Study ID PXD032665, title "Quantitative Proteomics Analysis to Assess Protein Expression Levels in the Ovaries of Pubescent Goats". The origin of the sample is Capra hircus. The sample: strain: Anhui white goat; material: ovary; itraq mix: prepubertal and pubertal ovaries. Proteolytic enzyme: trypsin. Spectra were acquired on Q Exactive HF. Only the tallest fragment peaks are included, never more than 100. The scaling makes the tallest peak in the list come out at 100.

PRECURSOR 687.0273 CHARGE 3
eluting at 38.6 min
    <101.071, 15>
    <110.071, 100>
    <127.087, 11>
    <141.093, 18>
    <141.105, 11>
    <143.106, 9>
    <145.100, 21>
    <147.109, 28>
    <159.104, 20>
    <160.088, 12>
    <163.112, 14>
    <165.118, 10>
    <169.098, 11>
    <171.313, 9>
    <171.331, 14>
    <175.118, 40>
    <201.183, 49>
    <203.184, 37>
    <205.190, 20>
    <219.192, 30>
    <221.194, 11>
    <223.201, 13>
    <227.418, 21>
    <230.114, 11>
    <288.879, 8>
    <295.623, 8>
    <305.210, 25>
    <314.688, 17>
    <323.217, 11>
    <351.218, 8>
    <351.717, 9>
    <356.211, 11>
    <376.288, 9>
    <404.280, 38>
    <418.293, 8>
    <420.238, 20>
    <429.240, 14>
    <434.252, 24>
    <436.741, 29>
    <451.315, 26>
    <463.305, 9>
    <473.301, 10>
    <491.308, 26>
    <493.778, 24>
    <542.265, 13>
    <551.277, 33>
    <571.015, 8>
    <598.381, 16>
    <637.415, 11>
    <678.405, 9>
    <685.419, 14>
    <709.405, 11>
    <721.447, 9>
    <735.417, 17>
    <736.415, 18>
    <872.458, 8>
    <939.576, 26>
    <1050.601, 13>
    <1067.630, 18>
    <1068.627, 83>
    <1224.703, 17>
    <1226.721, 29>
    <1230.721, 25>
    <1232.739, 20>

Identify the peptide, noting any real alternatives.
[iTRAQ8plex]-VSHTQEDC[Carbamidomethyl]LSFK[iTRAQ8plex] [confident, 99%]

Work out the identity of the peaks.
451.315 (y1); 598.381 (y2); 685.419 (y3); 404.280 (b1); 491.308 (b2); 314.688 (b3(2+)); 429.240 (b5(2+)); 551.277 (b7(2+)); 473.301 (b2-18); 356.211 (b4-18(2+)); 420.238 (b5-18(2+)); 542.265 (b7-18(2+)); 376.288 (a1); 101.071 (immonium Q); 110.071 (immonium H); 305.210 (cleaved tag)

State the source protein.
Complement C3 (C3, A0A452DX18), residues 1451 to 1462 (not unique: other genes encoding it, 10).

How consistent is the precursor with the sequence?
By calculation the m/z is 687.0295, which means an error of -3.1 ppm.

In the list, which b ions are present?
b1, b2, b3, b5 and b7.